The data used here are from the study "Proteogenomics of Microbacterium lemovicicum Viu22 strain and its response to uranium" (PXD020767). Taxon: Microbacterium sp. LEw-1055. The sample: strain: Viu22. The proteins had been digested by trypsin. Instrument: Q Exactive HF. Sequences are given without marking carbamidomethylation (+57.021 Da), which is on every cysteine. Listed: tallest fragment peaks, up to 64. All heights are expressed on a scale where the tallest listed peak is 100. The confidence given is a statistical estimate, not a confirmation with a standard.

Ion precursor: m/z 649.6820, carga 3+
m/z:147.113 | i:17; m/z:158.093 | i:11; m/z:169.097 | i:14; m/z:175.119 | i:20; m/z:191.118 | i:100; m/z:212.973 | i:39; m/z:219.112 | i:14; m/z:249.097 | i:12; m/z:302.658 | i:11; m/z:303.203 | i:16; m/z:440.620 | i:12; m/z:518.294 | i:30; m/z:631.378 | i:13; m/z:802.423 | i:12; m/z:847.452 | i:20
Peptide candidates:
  AFGAIRDAINATDLSQGVK [90%]
PTMs: none
Molecular formula: C84H139N25O28
Monoisotopic mass: 1946.0221 Da
Share of listed intensity explained: 65%
Bond coverage: 7 of 18
Measured neutral mass: 1946.024 Da
Ions assigned: a2 191.118, y5 518.294, y8 847.452, y1 147.113, y3 303.203, b2 219.112, y6 631.378, b8 802.423